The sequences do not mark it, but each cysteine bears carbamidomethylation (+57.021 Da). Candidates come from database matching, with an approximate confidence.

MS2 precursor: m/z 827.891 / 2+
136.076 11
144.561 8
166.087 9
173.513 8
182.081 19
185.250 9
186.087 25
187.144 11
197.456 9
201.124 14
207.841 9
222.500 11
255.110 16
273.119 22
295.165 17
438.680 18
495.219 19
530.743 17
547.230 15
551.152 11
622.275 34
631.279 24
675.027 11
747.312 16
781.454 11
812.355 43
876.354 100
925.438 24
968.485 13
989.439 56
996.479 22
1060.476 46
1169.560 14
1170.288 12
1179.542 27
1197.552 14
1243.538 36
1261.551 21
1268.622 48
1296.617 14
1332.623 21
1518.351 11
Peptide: GRM(ox)GEAEEIANSVLY
Estimated confidence: secure
Mods: oxidation on M3; Chemical formula: C69H111N19O26S; Matched intensity: 70%; From protein: (3R)-3-hydroxyacyl-CoA dehydrogenase (dhs-25, Q19246); Position in protein: 212-226; Species: Caenorhabditis elegans; Precursor neutral mass: 1653.767 Da; Termini: one end was not made by the enzyme; Order not shown by the fragments: G1-E5, A6-E7, N11-S12
Labelled peaks: y_1 = 182.08; y_2 = 295.17; b_5 = 547.23; b_7 = 747.31; b_8 = 876.35; b_8^2 = 438.68; b_9 = 989.44; b_9^2 = 495.22; b_10 = 1060.48; b_10^2 = 530.74; b_12 = 1261.55; b_12^2 = 631.28; b_8-CH4SO = 812.36; b_9-CH4SO = 925.44; b_10-CH4SO = 996.48; b_12-CH4SO = 1197.55; b_12-H2O = 1243.54; b_12-H2O^2 = 622.28; b_13-CH4SO = 1296.62; int. AN = 186.09; int. ANS-H2O = 255.11; int. ANS = 273.12; immonium Y = 136.08

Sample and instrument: Sample from Caenorhabditis elegans. Sample details: strain: syp-4::ha(ie29); gfp::cosa-1(meIs8); genotype: HA-tagged SYP-4, GFP-tagged COSA-1; material: meiotic nuclei from germline; time: young adult (48 hours after L1); medium: peptone-enriched nematode growth medium with E. coli OP50; treatment: bait: anti-HA antibody (SYP-4::HA); extract: anti-HA immunoprecipitation, in-gel digestion. Proteins were subjected to digestion with chymotrypsin.